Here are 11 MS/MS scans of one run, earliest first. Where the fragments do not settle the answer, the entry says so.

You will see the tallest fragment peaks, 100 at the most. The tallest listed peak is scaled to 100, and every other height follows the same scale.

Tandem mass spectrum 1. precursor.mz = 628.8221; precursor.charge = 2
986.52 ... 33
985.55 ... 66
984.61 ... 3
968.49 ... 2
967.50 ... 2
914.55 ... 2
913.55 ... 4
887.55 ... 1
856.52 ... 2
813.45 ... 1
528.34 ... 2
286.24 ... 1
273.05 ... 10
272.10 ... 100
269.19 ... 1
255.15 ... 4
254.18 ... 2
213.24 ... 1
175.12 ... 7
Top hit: ERIQ[Deamidated]WVGDPR
P(correct): 0.95
Explained peaks: 175.12: y1 | 254.18: y2-H2O | 255.15: y2-NH3 | 269.19: b2-NH3 | 272.10: y2 or y5²⁺ | 286.24: b2 | 528.34: b4 | 813.45: b6 | 967.50: b8-H2O | 985.55: b8 | 986.52: b8 iso1

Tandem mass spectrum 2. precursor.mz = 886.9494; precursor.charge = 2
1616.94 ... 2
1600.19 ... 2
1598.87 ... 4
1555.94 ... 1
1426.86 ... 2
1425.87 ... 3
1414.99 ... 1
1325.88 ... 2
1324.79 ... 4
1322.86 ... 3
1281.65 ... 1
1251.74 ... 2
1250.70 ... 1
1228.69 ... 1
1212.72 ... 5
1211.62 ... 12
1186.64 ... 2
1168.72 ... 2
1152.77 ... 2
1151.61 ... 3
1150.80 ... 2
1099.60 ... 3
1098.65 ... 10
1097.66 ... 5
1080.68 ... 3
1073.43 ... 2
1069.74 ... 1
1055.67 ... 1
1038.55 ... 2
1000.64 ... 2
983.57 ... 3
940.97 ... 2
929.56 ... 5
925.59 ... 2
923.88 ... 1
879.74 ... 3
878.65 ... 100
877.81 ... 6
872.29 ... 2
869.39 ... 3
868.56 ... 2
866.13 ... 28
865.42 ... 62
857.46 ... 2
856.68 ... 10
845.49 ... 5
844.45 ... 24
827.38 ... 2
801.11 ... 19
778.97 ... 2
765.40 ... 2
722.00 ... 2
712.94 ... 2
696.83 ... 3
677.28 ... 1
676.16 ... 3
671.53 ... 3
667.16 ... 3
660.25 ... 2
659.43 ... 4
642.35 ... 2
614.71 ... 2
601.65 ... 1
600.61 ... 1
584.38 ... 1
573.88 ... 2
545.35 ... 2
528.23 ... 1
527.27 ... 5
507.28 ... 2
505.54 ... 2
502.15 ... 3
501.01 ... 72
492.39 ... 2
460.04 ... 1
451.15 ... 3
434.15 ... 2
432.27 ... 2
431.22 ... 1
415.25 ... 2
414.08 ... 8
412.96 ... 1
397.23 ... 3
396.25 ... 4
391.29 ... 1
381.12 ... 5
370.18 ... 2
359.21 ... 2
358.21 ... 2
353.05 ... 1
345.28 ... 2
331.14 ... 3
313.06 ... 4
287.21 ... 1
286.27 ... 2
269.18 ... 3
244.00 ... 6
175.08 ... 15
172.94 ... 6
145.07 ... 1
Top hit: [Carbamyl]-EASTLIDRPAPQFER
P(correct): 0.90
Explained peaks: 172.94: b1 | 175.08: y1 | 244.00: b2 | 313.06: b3-H2O | 331.14: b3 | 414.08: b4-H2O or y7-H2O²⁺ | 451.15: y3 | 501.01: y8²⁺ | 527.27: b5-H2O | 528.23: b5-H2O iso1 | 659.43: y5-NH3 | 660.25: y5-NH3 iso1 | 671.53: y11²⁺ | 676.16: y5 | 677.28: y5 iso1 | 722.00: y12²⁺ | 801.11: y14²⁺ | 827.38: y7-NH3 | 844.45: y7 | 845.49: y7 iso1 | 929.56: b8 | 983.57: y8-NH3 | 1080.68: b10-NH3 | 1098.65: y9-NH3 | 1099.60: y9-NH3 iso1 | 1211.62: y10-NH3 | 1212.72: y10-NH3 iso1 | 1322.86: b12 | 1324.79: y11-NH3 | 1325.88: y11-NH3 iso1 | 1425.87: y12-NH3 | 1426.86: y12-NH3 iso1 | 1598.87: b14

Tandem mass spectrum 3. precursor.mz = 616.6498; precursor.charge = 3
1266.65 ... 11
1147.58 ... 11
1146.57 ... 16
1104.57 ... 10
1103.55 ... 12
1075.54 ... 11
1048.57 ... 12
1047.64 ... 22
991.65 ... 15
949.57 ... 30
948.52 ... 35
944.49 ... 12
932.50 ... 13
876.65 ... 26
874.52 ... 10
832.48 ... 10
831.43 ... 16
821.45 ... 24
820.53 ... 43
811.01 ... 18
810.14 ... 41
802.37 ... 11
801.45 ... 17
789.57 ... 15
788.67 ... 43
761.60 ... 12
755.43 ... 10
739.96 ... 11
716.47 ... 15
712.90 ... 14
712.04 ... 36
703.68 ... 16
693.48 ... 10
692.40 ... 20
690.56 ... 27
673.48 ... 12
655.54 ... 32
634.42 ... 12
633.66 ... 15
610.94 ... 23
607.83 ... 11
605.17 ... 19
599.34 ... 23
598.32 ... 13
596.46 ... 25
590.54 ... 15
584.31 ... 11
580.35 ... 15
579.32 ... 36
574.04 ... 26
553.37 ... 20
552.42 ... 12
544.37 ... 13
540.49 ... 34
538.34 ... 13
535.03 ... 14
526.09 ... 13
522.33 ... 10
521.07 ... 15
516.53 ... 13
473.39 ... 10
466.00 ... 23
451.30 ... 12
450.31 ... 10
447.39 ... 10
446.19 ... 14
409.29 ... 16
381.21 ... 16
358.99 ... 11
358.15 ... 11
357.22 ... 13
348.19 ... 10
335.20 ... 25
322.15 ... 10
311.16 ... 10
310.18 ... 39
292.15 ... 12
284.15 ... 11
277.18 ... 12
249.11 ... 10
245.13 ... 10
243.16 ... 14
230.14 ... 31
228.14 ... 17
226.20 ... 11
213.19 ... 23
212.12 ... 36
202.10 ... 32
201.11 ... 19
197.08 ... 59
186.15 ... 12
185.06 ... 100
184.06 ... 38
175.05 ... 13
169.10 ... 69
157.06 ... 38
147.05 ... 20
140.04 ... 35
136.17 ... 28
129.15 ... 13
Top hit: QTPVLYAMLDHSR[Deamidated]STK
P(correct): 0.85
Explained peaks: 129.15: y1-H2O | 136.17: Imm-Y | 147.05: y1 | 202.10: a2 | 212.12: b2-H2O | 230.14: b2 | 335.20: y3 | 522.33: b5-NH3 | 538.34: y9²⁺ | 540.49: y14³⁺ | 574.04: y10²⁺ or y15³⁺ | 579.32: y5 | 580.35: y5 iso1 | 610.94: precursor-H2O³⁺ | 655.54: y11²⁺ | 712.04: y12²⁺ | 716.47: y6 | 755.43: b7-H2O | 761.60: y13²⁺ | 810.14: y14²⁺ | 831.43: y7 | 832.48: y7 iso1 | 944.49: y8 | 1075.54: y9 | 1146.57: y10 | 1147.58: y10 iso1

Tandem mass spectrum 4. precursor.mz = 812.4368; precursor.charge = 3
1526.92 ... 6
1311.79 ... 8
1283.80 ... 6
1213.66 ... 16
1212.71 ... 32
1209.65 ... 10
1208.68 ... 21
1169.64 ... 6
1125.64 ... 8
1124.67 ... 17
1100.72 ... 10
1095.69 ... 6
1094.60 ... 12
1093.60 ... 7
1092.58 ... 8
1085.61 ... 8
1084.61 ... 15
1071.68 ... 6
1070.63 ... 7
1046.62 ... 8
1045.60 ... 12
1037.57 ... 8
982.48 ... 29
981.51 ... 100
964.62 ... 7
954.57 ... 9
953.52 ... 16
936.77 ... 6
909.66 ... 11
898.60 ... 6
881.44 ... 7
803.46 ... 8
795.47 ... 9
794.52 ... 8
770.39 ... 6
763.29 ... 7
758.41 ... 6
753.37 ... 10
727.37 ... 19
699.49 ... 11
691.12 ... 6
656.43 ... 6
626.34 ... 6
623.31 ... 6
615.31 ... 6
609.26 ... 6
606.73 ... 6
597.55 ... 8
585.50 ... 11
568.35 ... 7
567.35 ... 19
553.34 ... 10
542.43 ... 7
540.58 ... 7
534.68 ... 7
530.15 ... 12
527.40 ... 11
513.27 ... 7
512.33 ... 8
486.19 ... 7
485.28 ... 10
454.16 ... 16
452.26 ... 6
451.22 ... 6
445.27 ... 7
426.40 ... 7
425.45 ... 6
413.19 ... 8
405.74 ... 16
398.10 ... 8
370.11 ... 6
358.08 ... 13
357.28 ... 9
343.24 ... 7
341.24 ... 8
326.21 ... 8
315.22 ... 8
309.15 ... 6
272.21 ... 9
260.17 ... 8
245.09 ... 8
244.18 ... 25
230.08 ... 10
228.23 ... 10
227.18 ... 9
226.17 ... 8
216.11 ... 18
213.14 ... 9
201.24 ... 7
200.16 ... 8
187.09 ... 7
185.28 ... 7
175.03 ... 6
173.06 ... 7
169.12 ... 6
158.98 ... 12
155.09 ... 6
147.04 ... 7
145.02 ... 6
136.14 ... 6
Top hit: [Carbamyl]-VSDIRLPEMQVSQVPEVQLPK
P(correct): 0.70
Explained peaks: 226.17: y2-H2O | 227.18: y2-NH3 | 230.08: b2 | 244.18: y2 | 357.28: y3 | 405.74: y7²⁺ | 485.28: y4 | 567.35: y5-NH3 | 568.35: y5-NH3 iso1 | 656.43: b11²⁺ | 699.49: a6 | 727.37: b6 | 909.66: y8 | 953.52: b8 | 954.57: b8 iso1 | 1037.57: y9 | 1084.61: b9 | 1085.61: b9 iso1 | 1094.60: y19-H2O²⁺ | 1124.67: y10 | 1125.64: y10 iso1 | 1212.71: b10 | 1213.66: b10 iso1 | 1311.79: b11 | 1526.92: b13

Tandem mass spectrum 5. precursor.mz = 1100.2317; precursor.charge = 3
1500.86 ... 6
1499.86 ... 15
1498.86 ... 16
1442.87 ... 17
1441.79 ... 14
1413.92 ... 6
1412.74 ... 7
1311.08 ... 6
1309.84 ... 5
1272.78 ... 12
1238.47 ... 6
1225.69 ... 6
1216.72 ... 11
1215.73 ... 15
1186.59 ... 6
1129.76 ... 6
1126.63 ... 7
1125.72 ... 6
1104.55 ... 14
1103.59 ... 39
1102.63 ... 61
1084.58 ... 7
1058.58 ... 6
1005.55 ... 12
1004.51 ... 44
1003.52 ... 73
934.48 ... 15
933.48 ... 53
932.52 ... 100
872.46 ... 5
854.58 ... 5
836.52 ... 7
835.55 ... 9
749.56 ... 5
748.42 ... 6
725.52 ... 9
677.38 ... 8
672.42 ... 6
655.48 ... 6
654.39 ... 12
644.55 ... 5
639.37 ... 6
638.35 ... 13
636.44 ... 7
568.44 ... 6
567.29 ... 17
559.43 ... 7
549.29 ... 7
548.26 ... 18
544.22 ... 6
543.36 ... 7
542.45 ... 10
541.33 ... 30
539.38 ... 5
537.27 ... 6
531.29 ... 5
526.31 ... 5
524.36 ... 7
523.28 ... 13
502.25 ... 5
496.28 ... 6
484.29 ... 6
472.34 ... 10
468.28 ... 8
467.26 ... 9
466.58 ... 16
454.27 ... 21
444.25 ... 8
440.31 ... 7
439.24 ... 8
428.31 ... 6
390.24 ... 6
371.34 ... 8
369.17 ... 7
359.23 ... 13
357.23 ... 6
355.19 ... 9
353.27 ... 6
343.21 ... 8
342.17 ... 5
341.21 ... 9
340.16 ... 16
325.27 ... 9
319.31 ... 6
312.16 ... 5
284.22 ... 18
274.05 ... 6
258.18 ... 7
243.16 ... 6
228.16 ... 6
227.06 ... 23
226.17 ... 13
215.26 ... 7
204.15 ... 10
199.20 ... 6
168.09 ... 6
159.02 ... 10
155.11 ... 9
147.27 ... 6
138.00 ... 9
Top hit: STLGISLPQVELASFGEAGPEIVAPSAEGTAGSR
P(correct): 0.99
Explained peaks: 284.22: b3-H2O | 319.31: y3 | 359.23: b4 | 390.24: y4 | 454.27: b5-H2O | 472.34: b5 | 541.33: b6-H2O | 542.45: b6-H2O iso1 | 548.26: y6 | 549.29: y6 iso1 | 559.43: b6 | 654.39: b7-H2O | 655.48: b7-H2O iso1 | 672.42: b7 | 677.38: y7 | 748.42: y8 | 835.55: y9 | 932.52: y10 | 933.48: y10 iso1 | 1003.52: y11 | 1004.51: y11 iso1 | 1084.58: y12-H2O | 1102.63: y12 | 1103.59: y12 iso1 | 1125.72: b11 | 1215.73: y13 | 1216.72: y13 iso1 | 1309.84: b13 | 1441.79: y15 | 1498.86: y16 | 1499.86: y16 iso1

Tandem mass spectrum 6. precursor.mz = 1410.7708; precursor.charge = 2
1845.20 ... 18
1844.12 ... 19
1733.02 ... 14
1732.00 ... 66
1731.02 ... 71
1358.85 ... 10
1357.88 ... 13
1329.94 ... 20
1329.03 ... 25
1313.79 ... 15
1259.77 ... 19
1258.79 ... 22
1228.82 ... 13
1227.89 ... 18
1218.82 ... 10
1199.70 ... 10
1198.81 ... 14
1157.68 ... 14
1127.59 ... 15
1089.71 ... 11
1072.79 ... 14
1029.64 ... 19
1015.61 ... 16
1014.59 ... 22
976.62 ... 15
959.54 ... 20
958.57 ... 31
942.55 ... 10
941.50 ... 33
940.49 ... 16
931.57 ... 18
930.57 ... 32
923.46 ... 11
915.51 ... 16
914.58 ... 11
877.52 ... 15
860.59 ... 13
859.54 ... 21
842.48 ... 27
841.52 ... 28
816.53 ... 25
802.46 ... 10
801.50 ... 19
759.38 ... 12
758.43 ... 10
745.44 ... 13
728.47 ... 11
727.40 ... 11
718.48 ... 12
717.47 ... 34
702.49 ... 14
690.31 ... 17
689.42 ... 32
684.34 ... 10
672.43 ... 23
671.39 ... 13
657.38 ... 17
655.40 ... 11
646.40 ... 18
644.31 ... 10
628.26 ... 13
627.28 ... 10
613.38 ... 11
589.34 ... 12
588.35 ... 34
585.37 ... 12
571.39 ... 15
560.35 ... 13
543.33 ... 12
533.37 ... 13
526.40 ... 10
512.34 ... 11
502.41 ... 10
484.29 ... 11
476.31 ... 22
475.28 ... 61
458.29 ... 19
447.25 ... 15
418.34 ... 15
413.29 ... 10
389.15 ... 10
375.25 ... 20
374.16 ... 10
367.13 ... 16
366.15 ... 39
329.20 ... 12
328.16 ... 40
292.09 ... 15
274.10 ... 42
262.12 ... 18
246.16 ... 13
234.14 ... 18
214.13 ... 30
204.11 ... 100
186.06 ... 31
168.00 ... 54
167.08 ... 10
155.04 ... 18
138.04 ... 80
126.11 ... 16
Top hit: NVNFLTSTVIPEFVTQVNVALDALSK picked at isotope +1
P(correct): 0.99
Explained peaks: 186.06: a2 | 214.13: b2 | 234.14: y2 | 328.16: b3 | 418.34: y4 | 447.25: a4 | 458.29: b4-NH3 | 475.28: b4 | 476.31: b4 iso1 | 533.37: y5 | 560.35: a5 | 571.39: b5-NH3 | 588.35: b5 | 589.34: b5 iso1 | 646.40: y6 | 671.39: b6-H2O | 672.43: b6-NH3 | 689.42: b6 | 690.31: b6 iso1 | 717.47: y7 | 718.48: y7 iso1 | 758.43: b7-H2O | 759.38: b7-NH3 | 816.53: y8 | 859.54: b8-H2O | 860.59: b8-H2O iso1 | 877.52: b8 | 930.57: y9 | 931.57: y9 iso1 | 958.57: b9-H2O | 976.62: b9 | 1029.64: y10 | 1089.71: b10 | 1157.68: y11 | 1258.79: y12 | 1259.77: y12 iso1 | 1357.88: y13 | 1358.85: y13 iso1 | 1731.02: y16 | 1732.00: y16 iso1 | 1844.12: y17 | 1845.20: y17 iso1

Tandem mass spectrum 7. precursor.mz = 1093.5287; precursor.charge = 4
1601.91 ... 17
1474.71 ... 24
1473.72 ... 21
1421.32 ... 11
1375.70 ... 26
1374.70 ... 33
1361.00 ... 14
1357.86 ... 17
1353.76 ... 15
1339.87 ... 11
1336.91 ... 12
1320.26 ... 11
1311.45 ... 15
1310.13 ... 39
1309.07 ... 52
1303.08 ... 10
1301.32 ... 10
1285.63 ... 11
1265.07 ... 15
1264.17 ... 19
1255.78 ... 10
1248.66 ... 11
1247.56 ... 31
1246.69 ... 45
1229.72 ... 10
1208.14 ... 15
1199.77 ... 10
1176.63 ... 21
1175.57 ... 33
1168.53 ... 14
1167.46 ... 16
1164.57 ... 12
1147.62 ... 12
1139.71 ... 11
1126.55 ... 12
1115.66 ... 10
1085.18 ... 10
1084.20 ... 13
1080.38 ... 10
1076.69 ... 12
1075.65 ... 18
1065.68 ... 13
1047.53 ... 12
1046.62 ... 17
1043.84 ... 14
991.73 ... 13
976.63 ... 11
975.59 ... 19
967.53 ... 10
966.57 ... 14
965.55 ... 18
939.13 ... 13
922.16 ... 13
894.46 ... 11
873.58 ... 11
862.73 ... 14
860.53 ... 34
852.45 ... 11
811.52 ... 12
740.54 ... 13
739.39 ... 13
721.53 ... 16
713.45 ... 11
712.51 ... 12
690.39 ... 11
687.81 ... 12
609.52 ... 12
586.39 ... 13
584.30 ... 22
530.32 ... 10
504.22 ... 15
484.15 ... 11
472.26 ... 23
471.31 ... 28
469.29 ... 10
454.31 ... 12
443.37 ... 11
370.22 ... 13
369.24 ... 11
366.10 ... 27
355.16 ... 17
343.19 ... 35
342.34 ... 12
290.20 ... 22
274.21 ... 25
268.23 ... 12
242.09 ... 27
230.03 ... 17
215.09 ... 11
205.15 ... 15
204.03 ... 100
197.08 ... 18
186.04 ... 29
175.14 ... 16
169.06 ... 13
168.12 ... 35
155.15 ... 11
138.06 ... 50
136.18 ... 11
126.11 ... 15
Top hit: QILATVIYESQLQLELPAVTPEDDGEYWCVAENQYGQR picked at isotope +2
P(correct): 0.45
Could also be: QILATVIYESQ[Deamidated]LQLELPAVTPEDDGEYWCVAENQYGQR picked at isotope +1 (confidence 0.15); QILATVIYESQLQ[Deamidated]LELPAVTPEDDGEYWCVAENQYGQR picked at isotope +1 (confidence 0.10); QILATVIYESQLQLELPAVTPEDDGEYWCVAEN[Deamidated]QYGQR picked at isotope +1 (confidence 0.10)
Explained peaks, taking the likeliest candidate: 136.18: Imm-Y | 175.14: y1 | 242.09: b2 | 343.19: y3-NH3 | 355.16: b3 | 584.30: y10²⁺ | 721.53: b7-H2O | 739.39: b7 | 894.46: y7 | 965.55: y8 | 966.57: y8 iso1 | 1046.62: b19-H2O²⁺ or y9-H2O | 1167.46: y10 | 1168.53: y10 iso1 | 1229.72: b11-NH3 | 1246.69: b11 | 1247.56: b11 iso1 | 1264.17: y22²⁺ | 1353.76: y11 or b25-H2O²⁺ | 1601.91: b28²⁺

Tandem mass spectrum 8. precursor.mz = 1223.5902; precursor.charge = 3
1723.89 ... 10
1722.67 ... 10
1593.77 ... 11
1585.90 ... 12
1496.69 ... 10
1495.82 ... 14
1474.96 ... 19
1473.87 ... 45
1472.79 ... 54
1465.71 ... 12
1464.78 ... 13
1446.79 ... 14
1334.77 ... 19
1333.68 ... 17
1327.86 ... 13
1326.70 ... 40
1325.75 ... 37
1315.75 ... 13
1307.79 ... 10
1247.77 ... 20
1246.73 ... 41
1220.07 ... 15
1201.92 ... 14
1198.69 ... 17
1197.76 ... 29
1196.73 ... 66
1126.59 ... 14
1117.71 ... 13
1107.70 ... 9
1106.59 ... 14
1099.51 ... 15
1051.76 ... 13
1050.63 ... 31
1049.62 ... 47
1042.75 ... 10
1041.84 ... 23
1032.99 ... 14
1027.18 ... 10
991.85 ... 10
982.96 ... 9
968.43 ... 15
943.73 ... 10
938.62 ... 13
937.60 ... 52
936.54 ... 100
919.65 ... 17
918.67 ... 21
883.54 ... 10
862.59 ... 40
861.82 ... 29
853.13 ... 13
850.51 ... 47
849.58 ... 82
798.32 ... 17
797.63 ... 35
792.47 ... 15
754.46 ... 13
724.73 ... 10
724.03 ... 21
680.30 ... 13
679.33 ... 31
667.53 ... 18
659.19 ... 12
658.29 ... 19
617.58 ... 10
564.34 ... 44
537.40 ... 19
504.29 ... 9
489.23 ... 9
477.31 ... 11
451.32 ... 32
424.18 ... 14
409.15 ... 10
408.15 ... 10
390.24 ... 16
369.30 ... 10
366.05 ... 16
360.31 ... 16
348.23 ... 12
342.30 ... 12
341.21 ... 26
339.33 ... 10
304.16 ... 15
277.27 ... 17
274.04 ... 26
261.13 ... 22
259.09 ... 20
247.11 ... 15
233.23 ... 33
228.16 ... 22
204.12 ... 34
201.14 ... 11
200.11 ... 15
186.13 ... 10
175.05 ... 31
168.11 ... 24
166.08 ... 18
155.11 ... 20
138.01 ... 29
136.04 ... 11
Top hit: NILYLHESFESMEELVM[Oxidation]IFEFISGLDIFER picked at isotope +2
P(correct): 0.90
Explained peaks: 136.04: Imm-Y | 175.05: y1 | 200.11: a2 | 228.16: b2 | 304.16: y2 | 341.21: b3 | 451.32: y3 | 504.29: b4 | 564.34: y4 | 667.53: b11²⁺ | 679.33: y5 | 680.30: y5 iso1 | 754.46: b6 | 792.47: y6 | 797.63: b13²⁺ | 849.58: y7 | 850.51: y7 iso1 | 883.54: b7 | 918.67: b15²⁺ | 936.54: y8 | 937.60: y8 iso1 | 1041.84: b17²⁺ | 1049.62: y9 | 1050.63: y9 iso1 | 1117.71: b9 | 1196.73: y10 | 1197.76: y10 iso1 | 1246.73: b10 | 1247.77: b10 iso1 | 1315.75: b11-H2O | 1325.75: y11 | 1333.68: b11 | 1446.79: b12-H2O | 1464.78: b12 | 1465.71: b12 iso1 | 1472.79: y12 | 1473.87: y12 iso1 | 1585.90: y13 | 1593.77: b13 | 1722.67: b14

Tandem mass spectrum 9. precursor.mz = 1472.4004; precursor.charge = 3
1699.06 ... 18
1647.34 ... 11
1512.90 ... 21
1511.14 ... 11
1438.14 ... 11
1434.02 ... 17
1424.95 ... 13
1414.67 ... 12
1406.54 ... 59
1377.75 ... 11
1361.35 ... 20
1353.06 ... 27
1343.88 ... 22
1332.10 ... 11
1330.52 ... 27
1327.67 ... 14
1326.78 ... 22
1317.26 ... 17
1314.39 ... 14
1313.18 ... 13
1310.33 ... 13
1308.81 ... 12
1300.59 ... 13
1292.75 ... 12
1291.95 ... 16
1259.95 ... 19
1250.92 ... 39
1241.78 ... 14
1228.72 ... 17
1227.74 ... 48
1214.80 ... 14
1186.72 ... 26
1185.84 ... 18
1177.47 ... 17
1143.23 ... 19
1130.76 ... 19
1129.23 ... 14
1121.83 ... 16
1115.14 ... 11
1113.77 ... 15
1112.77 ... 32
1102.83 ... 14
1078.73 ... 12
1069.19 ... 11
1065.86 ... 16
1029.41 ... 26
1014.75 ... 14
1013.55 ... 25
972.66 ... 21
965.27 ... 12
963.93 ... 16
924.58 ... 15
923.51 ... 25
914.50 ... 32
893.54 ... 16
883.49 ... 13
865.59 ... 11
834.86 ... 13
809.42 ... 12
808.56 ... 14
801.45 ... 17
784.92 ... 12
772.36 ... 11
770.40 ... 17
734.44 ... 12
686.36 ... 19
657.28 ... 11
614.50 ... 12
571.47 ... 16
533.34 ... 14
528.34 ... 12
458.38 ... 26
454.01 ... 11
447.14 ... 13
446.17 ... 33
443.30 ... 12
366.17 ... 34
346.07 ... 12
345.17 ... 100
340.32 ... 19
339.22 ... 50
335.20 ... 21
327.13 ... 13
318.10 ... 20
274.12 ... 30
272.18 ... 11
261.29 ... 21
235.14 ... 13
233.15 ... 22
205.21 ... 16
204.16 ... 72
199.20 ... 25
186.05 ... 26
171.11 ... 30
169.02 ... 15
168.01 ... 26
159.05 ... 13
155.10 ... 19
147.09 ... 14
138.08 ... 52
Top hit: VVPYGQSFQDGYAGIFHFQLWQFGEWVDVVIDDLLPTK picked at isotope +1
P(correct): 0.90
Explained peaks: 147.09: y1 | 159.05: Imm-W | 171.11: a2 | 199.20: b2 | 345.17: y3 | 366.17: b7²⁺ or y10-NH3³⁺ | 458.38: y4 | 571.47: y5 | 614.50: y11²⁺ | 686.36: y6 | 801.45: y7 | 914.50: y8 | 1013.55: y9 | 1014.75: y9 iso1 | 1112.77: y10 | 1113.77: y10 iso1 | 1227.74: y11 | 1228.72: y11 iso1 | 1300.59: y33³⁺ | 1308.81: y12-H2O | 1326.78: y12 | 1327.67: y12 iso1 | 1512.90: y13 | 1647.34: y28²⁺ | 1699.06: y15

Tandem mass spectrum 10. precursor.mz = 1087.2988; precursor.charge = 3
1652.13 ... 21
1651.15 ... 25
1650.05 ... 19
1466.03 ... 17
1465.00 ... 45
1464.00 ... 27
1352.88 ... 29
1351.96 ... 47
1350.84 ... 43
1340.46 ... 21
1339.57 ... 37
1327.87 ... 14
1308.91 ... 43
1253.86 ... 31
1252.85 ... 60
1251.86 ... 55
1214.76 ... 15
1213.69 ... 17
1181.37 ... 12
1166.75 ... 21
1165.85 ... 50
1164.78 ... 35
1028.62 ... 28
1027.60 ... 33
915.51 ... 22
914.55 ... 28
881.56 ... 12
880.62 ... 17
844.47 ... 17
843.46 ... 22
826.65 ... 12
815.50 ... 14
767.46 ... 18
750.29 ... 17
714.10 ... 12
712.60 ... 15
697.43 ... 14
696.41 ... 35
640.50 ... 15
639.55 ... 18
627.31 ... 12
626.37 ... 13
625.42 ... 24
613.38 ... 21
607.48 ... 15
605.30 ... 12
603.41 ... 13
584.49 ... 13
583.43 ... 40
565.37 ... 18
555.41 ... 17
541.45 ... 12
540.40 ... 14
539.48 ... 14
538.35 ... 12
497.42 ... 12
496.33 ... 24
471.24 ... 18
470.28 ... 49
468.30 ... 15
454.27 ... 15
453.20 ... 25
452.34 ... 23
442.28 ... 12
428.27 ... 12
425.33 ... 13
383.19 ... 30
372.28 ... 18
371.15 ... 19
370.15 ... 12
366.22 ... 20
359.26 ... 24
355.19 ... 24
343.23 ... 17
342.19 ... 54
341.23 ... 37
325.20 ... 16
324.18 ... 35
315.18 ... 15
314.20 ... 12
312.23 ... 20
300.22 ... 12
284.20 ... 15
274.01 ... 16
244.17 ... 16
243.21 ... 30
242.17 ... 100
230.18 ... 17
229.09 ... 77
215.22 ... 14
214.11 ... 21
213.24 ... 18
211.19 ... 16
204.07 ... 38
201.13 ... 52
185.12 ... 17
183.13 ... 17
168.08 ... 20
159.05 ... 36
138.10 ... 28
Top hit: EVLQLPDVALEAFALWLVSPLLEVQLKPK picked at isotope +1
P(correct): 0.99
Explained peaks: 159.05: Imm-W | 201.13: a2 | 211.19: b2-H2O | 229.09: b2 | 244.17: y2 | 314.20: a3 | 324.18: b3-H2O | 342.19: b3 | 372.28: y3 | 442.28: a4 | 452.34: b4-H2O | 468.30: y4-NH3 | 470.28: b4 | 471.24: b4 iso1 | 555.41: a5 | 565.37: b5-H2O | 583.43: b5 | 584.49: b5 iso1 | 613.38: y5 | 712.60: y6 | 767.46: a7 | 1164.78: y10 | 1251.86: y11 | 1350.84: y12 | 1464.00: y13 | 1650.05: y14 | 1651.15: y14 iso1

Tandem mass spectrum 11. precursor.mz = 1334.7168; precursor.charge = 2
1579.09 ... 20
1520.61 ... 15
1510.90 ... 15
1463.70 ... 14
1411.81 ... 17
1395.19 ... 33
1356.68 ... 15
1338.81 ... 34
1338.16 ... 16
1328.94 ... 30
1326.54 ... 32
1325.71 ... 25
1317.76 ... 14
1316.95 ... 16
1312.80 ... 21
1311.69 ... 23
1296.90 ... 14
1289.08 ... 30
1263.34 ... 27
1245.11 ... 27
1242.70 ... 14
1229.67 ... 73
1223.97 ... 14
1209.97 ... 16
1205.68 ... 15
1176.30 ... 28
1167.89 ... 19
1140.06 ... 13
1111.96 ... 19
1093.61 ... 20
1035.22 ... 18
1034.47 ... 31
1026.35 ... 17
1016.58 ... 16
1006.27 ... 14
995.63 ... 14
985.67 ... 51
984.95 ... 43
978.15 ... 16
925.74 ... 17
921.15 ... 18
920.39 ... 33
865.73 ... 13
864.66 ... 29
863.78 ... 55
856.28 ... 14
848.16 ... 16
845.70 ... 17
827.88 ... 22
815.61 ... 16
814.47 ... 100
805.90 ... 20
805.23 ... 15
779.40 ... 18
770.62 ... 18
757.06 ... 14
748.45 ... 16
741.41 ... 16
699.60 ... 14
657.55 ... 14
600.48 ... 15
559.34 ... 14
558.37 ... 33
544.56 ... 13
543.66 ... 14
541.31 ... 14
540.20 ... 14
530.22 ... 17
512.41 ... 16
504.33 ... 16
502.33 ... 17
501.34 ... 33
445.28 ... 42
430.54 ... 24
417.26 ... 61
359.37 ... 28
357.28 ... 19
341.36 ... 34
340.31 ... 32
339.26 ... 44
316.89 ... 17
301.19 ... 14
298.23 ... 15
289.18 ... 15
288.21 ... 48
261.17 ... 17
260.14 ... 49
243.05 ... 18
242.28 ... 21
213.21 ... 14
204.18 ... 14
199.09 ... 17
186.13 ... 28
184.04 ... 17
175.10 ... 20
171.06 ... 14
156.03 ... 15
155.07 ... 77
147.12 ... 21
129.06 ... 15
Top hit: NAMQIVGFLDHEAEAVLEVVAAVLK picked at isotope +2
P(correct): 0.98
Explained peaks: 129.06: y1-H2O | 147.12: y1 | 186.13: b2 | 242.28: y2-H2O | 260.14: y2 | 341.36: y3-H2O | 359.37: y3 | 417.26: a4 | 430.54: y4 | 445.28: b4 | 501.34: y5 | 530.22: a5 | 540.20: b5-H2O | 558.37: b5 | 559.34: b5 iso1 | 600.48: y6 | 657.55: b6 | 699.60: y7 | 863.78: b16²⁺ | 1111.96: y21²⁺ or y11 | 1311.69: y13 | 1312.80: y13 iso1

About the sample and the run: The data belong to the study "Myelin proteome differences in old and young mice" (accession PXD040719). The sample was sourced from Mus musculus. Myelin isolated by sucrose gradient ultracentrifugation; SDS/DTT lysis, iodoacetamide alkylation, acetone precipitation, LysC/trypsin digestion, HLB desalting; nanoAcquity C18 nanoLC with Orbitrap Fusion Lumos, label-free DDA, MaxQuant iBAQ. Conditions of this sample: strain: C57BL/6J; material: sciatic nerve myelin fraction (pooled nerves); extract: myelin isolated by sucrose gradient ultracentrifugation. Digestion was done with trypsin. Instrument = Orbitrap Fusion Lumos; fragmentation = HCD. Expect fragment mass errors of up to 0.5 m/z.